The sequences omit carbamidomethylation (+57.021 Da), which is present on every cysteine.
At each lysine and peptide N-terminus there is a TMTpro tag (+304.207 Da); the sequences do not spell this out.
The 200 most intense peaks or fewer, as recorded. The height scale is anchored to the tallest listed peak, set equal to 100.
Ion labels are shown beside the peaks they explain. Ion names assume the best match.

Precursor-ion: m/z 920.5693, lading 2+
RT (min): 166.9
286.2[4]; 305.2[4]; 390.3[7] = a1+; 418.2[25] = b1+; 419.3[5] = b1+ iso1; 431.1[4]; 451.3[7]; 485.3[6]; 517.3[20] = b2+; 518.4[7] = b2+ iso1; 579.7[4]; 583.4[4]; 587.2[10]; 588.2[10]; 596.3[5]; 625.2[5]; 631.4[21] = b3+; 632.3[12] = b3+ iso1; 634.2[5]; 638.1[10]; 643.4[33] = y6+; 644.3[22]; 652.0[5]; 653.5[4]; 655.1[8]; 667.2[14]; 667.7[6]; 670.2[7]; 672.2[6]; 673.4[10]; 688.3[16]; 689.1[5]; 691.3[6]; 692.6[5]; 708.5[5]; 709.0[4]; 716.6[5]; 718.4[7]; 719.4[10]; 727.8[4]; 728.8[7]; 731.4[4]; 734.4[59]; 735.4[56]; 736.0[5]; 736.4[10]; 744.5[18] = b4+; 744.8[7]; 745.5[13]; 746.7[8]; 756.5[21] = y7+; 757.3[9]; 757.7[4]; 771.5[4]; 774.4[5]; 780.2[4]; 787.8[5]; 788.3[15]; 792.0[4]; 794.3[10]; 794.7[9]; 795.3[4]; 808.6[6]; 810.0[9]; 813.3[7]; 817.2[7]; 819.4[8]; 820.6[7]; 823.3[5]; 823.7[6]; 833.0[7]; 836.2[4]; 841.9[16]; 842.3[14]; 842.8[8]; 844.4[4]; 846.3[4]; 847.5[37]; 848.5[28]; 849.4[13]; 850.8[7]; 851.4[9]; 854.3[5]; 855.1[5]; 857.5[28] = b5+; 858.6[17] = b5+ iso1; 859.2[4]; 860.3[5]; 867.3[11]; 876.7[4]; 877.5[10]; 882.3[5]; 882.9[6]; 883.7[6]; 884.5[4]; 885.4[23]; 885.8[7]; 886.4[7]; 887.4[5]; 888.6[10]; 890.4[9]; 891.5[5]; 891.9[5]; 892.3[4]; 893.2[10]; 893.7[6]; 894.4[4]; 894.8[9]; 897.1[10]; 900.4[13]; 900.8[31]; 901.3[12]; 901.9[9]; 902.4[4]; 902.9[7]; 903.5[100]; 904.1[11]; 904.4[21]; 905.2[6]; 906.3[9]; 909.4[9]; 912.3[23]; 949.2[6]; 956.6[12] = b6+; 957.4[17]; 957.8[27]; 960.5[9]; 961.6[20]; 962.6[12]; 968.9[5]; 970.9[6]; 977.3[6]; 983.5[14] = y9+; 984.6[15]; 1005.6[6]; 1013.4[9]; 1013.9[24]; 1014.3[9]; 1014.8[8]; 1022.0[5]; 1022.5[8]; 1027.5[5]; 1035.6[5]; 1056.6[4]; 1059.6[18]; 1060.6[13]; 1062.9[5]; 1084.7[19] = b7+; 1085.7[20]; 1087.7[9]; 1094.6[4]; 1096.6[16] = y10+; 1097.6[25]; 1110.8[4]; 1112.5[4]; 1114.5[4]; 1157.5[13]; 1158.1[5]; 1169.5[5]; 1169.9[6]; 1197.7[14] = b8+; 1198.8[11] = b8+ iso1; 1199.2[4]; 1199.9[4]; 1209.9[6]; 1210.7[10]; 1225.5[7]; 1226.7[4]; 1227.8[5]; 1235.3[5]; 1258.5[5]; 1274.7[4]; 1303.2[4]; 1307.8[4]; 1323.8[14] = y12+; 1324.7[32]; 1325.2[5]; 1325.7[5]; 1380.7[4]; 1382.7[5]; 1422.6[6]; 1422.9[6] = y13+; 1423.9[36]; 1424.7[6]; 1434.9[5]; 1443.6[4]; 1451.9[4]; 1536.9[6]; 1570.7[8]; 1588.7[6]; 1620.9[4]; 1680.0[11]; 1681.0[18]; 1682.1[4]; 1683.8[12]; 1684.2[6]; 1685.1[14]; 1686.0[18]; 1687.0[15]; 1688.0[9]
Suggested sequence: LVNILVQLPLSGNR
P(correct): 90%
Modifications: only the fixed ones; Formula: C77[13C]7H147N21[15N]2O22; Matched intensity: 15%; Backbone bonds with an ion: 8 of 13; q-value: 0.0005; Protein's organism: Homo sapiens; Neutral mass: 1839.124 Da; Order not shown by the fragments: P9-R14

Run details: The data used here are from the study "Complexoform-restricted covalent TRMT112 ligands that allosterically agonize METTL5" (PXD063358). The sample under study is from Homo sapiens. For digestion, trypsin was used. Acquired with CID fragmentation. MS2 resolution: low (0.5 m/z tolerance).